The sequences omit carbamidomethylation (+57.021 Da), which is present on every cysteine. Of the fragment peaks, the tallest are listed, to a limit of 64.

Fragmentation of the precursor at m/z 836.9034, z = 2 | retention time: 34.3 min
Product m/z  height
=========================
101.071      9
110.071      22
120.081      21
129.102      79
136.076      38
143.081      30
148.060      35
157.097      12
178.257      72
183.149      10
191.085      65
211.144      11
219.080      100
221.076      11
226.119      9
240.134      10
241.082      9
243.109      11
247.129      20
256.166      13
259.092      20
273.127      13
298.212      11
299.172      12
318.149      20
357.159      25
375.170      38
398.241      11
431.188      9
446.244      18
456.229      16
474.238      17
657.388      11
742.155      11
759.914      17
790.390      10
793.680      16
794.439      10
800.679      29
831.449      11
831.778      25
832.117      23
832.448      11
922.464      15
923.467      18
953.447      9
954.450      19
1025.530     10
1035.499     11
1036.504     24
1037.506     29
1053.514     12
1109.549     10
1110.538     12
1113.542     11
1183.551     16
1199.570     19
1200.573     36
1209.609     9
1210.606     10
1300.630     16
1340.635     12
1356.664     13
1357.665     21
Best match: SMVGVYNGKTFNQVE (99%)
Mods: none
Calculated mass: 1671.7927 Da
Bond coverage: 9 of 14
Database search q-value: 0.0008
Protein: Small ribosomal subunit protein uS19 (RPS15, P62841)
Species: Homo sapiens
Neutral mass: 1671.792 Da
Residues whose order the peaks leave open: S1-M2, G8-T10, F11-Q13
Assigned peaks:
148.060: y1
247.129: y2
922.464: y8
1036.504: y9
1199.570: y10
219.080: b2
318.149: b3
375.170: b4
474.238: b5
1037.506: b10
357.159: b4-H2O
456.229: b5-H2O
191.085: a2
446.244: a5
256.166: int VGV
101.071: imm(Q)
120.081: imm(F)
136.076: imm(Y)

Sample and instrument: Organism: Homo sapiens. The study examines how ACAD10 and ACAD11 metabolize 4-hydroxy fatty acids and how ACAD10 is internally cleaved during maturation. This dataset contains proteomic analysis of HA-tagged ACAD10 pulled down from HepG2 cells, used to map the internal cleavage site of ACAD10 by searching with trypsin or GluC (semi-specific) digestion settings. Experimental condition: material: cell lysate affinity pull-down; extract: anti-HA pull-down. The digesting enzyme was Glu-C. Fragment spectra were generated by HCD and measured on Orbitrap Fusion Lumos.